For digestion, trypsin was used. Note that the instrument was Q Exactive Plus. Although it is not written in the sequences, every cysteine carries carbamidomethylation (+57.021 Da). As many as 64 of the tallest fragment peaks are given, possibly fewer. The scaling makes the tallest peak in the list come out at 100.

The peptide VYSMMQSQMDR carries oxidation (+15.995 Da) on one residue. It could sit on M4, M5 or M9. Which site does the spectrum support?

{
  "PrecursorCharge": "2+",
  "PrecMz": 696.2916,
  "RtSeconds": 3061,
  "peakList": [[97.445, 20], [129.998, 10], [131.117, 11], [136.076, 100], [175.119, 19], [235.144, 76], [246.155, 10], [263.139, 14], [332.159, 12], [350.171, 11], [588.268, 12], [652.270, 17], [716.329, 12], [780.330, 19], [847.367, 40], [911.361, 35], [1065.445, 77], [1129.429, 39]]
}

It is M9, and not M5, that fits y5 at 652.270 and y6 at 780.330. The fragment evidence, y5 at 652.270, y6 at 780.330 and y7 at 911.361, agrees with M9 but not with M4. M9 carries the modification: VYSMMQSQM[+15.9949]DR.

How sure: 0.99
Ion assignments: 136.076 = imm Y; 175.119 = y1; 235.144 = a2; 263.139 = b2; 332.159 = b3-H2O; 350.171 = b3; 652.270 = y5; 716.329 = y6-CH4SO; 780.330 = y6; 847.367 = y7-CH4SO; 911.361 = y7; 1065.445 = y9-CH4SO